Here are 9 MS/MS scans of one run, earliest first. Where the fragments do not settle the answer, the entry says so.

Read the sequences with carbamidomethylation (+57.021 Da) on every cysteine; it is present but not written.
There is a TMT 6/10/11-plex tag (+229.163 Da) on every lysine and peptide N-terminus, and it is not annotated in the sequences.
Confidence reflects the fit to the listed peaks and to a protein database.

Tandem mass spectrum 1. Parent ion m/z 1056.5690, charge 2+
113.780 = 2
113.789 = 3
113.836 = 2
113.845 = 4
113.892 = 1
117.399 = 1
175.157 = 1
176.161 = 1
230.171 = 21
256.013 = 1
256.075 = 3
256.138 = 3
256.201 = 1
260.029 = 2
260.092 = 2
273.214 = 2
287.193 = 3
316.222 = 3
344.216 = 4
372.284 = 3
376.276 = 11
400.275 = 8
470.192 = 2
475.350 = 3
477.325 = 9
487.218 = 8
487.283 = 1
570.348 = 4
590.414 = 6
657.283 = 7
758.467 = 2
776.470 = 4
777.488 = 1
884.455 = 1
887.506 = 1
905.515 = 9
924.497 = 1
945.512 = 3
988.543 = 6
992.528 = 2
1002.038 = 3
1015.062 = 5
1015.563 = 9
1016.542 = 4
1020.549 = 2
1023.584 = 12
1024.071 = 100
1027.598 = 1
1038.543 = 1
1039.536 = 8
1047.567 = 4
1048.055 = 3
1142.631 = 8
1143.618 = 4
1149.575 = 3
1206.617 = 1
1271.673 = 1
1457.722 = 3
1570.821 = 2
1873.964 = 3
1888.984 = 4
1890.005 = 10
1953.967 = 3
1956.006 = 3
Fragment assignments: 376.276 [y(1) +K]; 477.325 [y(2) +T]; 590.414 [y(3) +I]; 776.470 [y(5) +GE]; 905.515 [y(6) +E]; 1020.549 [y(7) +D]; 1149.575 [y(8) +E]; 884.455 [y(11)^2 +M[Oxidation]NK]; 344.216 [b(1) +N]; 1206.617 [b(6)]; 758.467 [y(5)-H2O]; 887.506 [y(6)-H2O]; 945.512 [b(4)-NH3]; 1027.598 [b(5)-CH4SO]; 1457.722 [b(9)-CH4SO]; 1570.821 [b(10)-CH4SO]; 316.222 [a(1)]; 1024.071 [precursor-CH4SO^2]; 1047.567 [precursor-NH3^2]; 230.171 [whole tag]
First choice: NM[Oxidation]NKEDEGEITK at M+1
Conf.: 99%
Modifications: oxidation on M2
Protein match: Tenascin (TNC, P24821)
Organism: Homo sapiens
Neutral mass: 2111.123 Da (M+1 peak)

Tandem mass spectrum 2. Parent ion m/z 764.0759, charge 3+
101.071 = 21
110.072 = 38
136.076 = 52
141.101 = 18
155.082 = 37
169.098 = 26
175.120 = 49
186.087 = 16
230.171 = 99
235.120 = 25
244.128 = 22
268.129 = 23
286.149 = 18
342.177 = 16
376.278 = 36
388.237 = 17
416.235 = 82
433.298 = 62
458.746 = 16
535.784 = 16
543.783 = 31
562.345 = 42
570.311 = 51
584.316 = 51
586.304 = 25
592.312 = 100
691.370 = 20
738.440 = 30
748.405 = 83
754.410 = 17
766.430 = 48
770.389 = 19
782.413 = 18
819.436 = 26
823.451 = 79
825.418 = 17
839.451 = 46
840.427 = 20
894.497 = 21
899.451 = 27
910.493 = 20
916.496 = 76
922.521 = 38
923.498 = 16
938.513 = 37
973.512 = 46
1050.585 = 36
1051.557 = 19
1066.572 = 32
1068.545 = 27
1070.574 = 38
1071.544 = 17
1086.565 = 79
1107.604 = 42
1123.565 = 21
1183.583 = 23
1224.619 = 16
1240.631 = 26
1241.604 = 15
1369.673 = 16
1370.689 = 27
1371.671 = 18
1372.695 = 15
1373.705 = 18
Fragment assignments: 376.278 [y(1) +K]; 433.298 [y(2) +G]; 562.345 [y(3) +E]; 748.405 [y(5) +GE]; 819.436 [y(6) +A]; 916.496 [y(7) +P]; 458.746 [y(7)^2]; 973.512 [y(8) +G]; 1086.565 [y(9) +P[Oxidation]]; 543.783 [y(9)^2]; 592.312 [y(10)^2 +P]; 1240.631 [y(11) +G]; 416.235 [b(2) +GE]; 570.311 [b(4) +PG]; 766.430 [b(6) +PV]; 823.451 [b(7) +G]; 922.521 [b(8) +V]; 1050.585 [b(9) +Q]; 1107.604 [b(10) +G]; 1068.545 [y(9)-H2O]; 388.237 [a(2)]; 738.440 [a(6)]; 141.101 [internal PA-CO]; 155.082 [internal PG]; 169.098 [internal PA]; 186.087 [internal QG]; 268.129 [internal GPP[Oxidation]]; 342.177 [internal GVQG]; 101.071 [imm Q]; 230.171 [whole tag]
First choice: GEPGPVGVQGPP[Oxidation]GPAGEEGK
Conf.: 75%
Neutral mass: 2289.206 Da

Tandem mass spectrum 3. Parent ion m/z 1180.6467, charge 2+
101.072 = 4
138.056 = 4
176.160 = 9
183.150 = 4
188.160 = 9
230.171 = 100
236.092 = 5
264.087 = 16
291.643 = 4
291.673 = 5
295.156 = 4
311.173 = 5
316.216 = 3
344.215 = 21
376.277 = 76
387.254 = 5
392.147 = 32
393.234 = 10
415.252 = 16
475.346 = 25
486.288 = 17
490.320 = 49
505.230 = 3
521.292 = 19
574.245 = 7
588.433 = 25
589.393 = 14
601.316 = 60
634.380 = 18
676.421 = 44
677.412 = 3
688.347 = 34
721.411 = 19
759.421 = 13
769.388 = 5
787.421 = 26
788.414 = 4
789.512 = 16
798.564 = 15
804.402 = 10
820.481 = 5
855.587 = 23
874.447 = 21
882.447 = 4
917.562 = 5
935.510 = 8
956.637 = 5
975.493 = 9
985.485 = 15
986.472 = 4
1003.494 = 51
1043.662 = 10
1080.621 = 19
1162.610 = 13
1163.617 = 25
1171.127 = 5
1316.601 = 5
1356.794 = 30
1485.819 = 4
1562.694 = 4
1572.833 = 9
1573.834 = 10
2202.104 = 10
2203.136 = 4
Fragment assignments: 376.277 [y(1) +K]; 475.346 [y(2) +V]; 588.433 [y(3) +I]; 798.564 [y(5) +PI]; 855.587 [y(6) +G]; 956.637 [y(7) +T]; 1043.662 [y(8) +S]; 1356.794 [y(11) +PSE]; 344.215 [b(1) +N]; 415.252 [b(2) +A]; 486.288 [b(3) +A]; 601.316 [b(4) +D]; 688.347 [b(5) +S]; 787.421 [b(6) +V]; 874.447 [b(7) +S]; 1003.494 [b(8) +E]; 985.485 [b(8)-H2O]; 986.472 [b(8)-NH3]; 316.216 [a(1)]; 387.254 [a(2)]; 759.421 [a(6)]; 975.493 [a(8)]; 1171.127 [precursor-H2O^2]; 230.171 [whole tag]
First choice: NAADSVSEPSESTGPIIVK at M+1
Conf.: 99%
Modifications: only the fixed ones
Protein match: Titin (TTN, Q8WZ42)
Organism: Homo sapiens
Neutral mass: 2359.279 Da (M+1 peak)

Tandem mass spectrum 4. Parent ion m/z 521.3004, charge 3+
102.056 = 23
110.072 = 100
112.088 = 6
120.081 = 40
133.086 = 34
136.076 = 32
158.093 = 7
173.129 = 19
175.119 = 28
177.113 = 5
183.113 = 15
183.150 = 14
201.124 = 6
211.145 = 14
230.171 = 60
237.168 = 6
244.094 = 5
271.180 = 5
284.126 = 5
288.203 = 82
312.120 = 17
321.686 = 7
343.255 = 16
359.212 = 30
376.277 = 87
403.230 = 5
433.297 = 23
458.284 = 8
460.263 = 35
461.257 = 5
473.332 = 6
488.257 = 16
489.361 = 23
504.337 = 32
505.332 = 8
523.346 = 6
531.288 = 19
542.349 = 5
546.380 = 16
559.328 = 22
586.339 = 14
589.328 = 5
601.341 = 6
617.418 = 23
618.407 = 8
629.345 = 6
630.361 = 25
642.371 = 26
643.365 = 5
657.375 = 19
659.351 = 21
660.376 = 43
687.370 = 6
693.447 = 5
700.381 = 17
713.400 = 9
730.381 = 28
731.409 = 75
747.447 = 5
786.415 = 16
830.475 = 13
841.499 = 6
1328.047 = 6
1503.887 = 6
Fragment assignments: 175.119 [y(1) +R]; 288.203 [y(2) +L]; 403.230 [y(3) +D]; 531.288 [y(4) +Q]; 630.361 [y(5) +V]; 359.212 [b(1) +E]; 460.263 [b(2) +T]; 559.328 [b(3) +V]; 660.376 [b(4) +T]; 731.409 [b(5) +A]; 830.475 [b(6) +V]; 158.093 [y(1)-NH3]; 271.180 [y(2)-NH3]; 642.371 [b(4)-H2O]; 713.400 [b(5)-H2O]; 102.056 [imm E]; 112.088 [imm R-NH3]; 230.171 [whole tag]
First choice: ETVTAVTVQDLR at M+1
Conf.: 99%
Modifications: only the fixed ones
Protein match: Titin (TTN, Q8WZ42)
Organism: Homo sapiens
Neutral mass: 1560.879 Da (M+1 peak)

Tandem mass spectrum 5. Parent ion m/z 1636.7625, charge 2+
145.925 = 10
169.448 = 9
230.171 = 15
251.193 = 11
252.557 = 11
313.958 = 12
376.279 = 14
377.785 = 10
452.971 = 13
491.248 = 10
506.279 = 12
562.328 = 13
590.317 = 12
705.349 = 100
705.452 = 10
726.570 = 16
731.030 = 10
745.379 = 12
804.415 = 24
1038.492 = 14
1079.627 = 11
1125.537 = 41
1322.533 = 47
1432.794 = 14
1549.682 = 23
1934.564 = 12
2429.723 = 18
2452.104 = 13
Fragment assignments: 376.279 [y(1) +K]; 1038.492 [y(7)]; 1125.537 [y(8) +S]; 491.248 [b(2) +TC]; 590.317 [b(3) +V]; 705.349 [b(4) +D]; 804.415 [b(5) +V]; 1322.533 [b(9)]; 1549.682 [b(11) +LN]; 562.328 [a(3)]; 230.171 [whole tag]
First choice: TCVDVNECDLNPNICLSGTCENTK at M+1
Conf.: 85%
Modifications: only the fixed ones
Protein match: Fibrillin-1 (FBN1, P35555)
Organism: Homo sapiens
Neutral mass: 3271.510 Da (M+1 peak)

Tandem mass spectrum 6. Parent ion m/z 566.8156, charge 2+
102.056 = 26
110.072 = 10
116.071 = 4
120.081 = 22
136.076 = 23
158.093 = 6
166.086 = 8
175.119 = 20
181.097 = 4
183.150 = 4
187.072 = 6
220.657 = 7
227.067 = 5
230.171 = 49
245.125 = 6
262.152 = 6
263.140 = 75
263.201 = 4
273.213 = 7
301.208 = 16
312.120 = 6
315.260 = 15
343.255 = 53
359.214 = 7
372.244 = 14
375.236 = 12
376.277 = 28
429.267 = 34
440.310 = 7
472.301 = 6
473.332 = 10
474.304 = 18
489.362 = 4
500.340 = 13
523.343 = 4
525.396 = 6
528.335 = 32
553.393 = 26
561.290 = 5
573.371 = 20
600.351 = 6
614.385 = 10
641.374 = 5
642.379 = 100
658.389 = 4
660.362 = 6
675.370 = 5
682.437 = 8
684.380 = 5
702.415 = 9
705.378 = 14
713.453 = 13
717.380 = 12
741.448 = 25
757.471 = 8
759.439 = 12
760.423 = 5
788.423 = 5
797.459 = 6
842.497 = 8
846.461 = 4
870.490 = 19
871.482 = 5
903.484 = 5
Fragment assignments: 166.086 [y(1) +F]; 263.140 [y(2) +P]; 301.208 [b(1) +A]; 372.244 [b(2) +A]; 429.267 [b(3) +G]; 528.335 [b(4) +V]; 642.379 [b(5) +N]; 741.448 [b(6) +V]; 870.490 [b(7) +E]; 273.213 [a(1)]; 500.340 [a(4)]; 614.385 [a(5)]; 713.453 [a(6)]; 842.497 [a(7)]; 102.056 [imm E]; 120.081 [imm F]; 230.171 [whole tag]
First choice: AAGVNVEPF
Conf.: 99%
Modifications: only the fixed ones
Protein match: Large ribosomal subunit protein P1 (RPLP1, P05386)
Organism: Homo sapiens
Neutral mass: 1131.617 Da
Peptide ends: one end was not made by the enzyme

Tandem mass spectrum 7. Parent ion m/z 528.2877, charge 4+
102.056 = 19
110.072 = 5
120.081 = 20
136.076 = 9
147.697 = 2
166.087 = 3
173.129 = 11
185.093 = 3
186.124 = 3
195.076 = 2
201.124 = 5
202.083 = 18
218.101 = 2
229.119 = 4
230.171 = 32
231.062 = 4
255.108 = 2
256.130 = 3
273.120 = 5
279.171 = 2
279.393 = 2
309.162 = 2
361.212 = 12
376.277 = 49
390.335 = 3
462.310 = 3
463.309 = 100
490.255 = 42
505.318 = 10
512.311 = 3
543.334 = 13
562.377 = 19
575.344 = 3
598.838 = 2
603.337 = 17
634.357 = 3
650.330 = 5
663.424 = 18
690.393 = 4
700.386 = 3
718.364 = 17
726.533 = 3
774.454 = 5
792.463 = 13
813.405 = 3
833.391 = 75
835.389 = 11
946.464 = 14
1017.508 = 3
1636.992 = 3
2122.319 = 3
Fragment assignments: 376.277 [y(1) +K]; 463.309 [y(2) +S]; 562.377 [y(3) +V]; 663.424 [y(4) +T]; 792.463 [y(5) +E]; 361.212 [b(1) +M]; 490.255 [b(2) +E]; 603.337 [b(3) +I]; 718.364 [b(4) +D]; 833.391 [b(5) +D]; 946.464 [b(6) +L]; 1017.508 [b(7) +A]; 774.454 [y(5)-H2O]; 575.344 [a(3)]; 173.129 [internal TV-CO]; 201.124 [internal TV]; 202.083 [internal SN]; 229.119 [internal ID]; 231.062 [internal DD]; 255.108 [internal ASN-H2O]; 273.120 [internal ASN]; 102.056 [imm E]; 230.171 [whole tag]
First choice: MEIDDLASNVETVSK at M+1
Conf.: 98%
Modifications: only the fixed ones
Protein match: Myosin-2 (MYH2, Q9UKX2)
Organism: Homo sapiens
Neutral mass: 2109.122 Da (M+1 peak)

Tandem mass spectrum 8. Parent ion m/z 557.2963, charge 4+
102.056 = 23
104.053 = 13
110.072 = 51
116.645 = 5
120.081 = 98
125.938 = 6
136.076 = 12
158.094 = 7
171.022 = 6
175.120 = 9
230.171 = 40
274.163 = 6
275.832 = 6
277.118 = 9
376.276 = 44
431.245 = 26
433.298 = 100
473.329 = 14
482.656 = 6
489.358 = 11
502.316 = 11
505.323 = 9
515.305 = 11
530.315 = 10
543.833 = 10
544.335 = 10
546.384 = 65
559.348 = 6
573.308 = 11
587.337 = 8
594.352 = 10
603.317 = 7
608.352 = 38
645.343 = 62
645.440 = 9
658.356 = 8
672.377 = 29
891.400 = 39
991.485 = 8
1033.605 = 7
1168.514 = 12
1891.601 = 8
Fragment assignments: 376.276 [y(1) +K]; 433.298 [y(2) +G]; 546.384 [y(3) +L]; 645.440 [y(4) +V]; 594.352 [y(9)^2]; 431.245 [b(2) +SN]; 530.315 [b(3) +V]; 645.343 [b(4) +D]; 891.400 [b(6) +MD]; 502.316 [a(3)]; 277.118 [internal FE]; 102.056 [imm E]; 104.053 [imm M]; 120.081 [imm F]; 230.171 [whole tag]
First choice: SNVDMDFEVENAVLGK at M+1
Conf.: 98%
Modifications: only the fixed ones
Protein match: Coagulation factor XIII A chain (F13A1, P00488)
Organism: Homo sapiens
Neutral mass: 2225.156 Da (M+1 peak)

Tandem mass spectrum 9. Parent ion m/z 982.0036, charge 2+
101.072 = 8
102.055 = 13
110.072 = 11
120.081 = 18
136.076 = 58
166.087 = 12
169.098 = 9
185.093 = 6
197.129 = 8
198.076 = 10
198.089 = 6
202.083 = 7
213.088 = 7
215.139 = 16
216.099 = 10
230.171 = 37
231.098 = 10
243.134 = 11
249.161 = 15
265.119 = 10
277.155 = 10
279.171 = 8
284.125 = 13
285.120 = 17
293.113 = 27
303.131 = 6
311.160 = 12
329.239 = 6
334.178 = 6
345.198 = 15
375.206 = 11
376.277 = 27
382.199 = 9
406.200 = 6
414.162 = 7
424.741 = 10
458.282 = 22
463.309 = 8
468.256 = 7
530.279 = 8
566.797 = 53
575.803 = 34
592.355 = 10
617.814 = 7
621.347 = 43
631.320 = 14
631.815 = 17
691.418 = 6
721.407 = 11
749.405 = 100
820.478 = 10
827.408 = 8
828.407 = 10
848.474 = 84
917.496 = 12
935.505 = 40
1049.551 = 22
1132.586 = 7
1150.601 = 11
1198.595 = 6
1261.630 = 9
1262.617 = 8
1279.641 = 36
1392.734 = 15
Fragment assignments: 166.087 [y(1) +F]; 279.171 [y(2) +I]; 345.198 [b(1) +D]; 458.282 [b(2) +L]; 621.347 [b(3) +Y]; 749.405 [b(4) +Q]; 848.474 [b(5) +V]; 935.505 [b(6) +S]; 1049.551 [b(7) +N]; 1150.601 [b(8) +T]; 1279.641 [b(9) +E]; 1392.734 [b(10) +L]; 917.496 [b(6)-H2O]; 1132.586 [b(8)-H2O]; 1261.630 [b(9)-H2O]; 1262.617 [b(9)-NH3]; 721.407 [a(4)]; 820.478 [a(5)]; 198.089 [internal NT-H2O]; 202.083 [internal SN]; 213.088 [internal TE-H2O]; 215.139 [internal EL-CO]; 216.099 [internal NT]; 231.098 [internal TE]; 243.134 [internal EL]; 249.161 [internal LY-CO]; 265.119 [internal YE-CO]; 277.155 [internal LY]; 285.120 [internal SNT-H2O]; 293.113 [internal YE]; 303.131 [internal SNT]; 406.200 [internal ELY]; 101.072 [imm Q]; 102.055 [imm E]; 120.081 [imm F]; 136.076 [imm Y]; 230.171 [whole tag]
First choice: DLYQVSNTELYEIF
Conf.: 99%
Modifications: only the fixed ones
Protein match: Dihydropyrimidinase-related protein 3 (DPYSL3, Q14195)
Organism: Homo sapiens
Neutral mass: 1961.993 Da
Peptide ends: one end was not made by the enzyme

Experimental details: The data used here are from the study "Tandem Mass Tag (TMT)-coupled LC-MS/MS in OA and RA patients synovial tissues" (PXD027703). The sample was prepared from Homo sapiens. Synovial tissue lysed in SDT buffer (SDS, Tris, DTT), trypsin digestion, TMT labelling, high pH reversed-phase fractionation into fractions, LC-MS/MS on Q Exactive. Sample conditions: run type: fraction series; material: synovial tissue; mixed groups: rheumatoid arthritis pools and osteoarthritis pools; extract: high pH reversed-phase peptide fraction. The digestion used trypsin. Fragmentation by HCD; spectra measured on Q Exactive.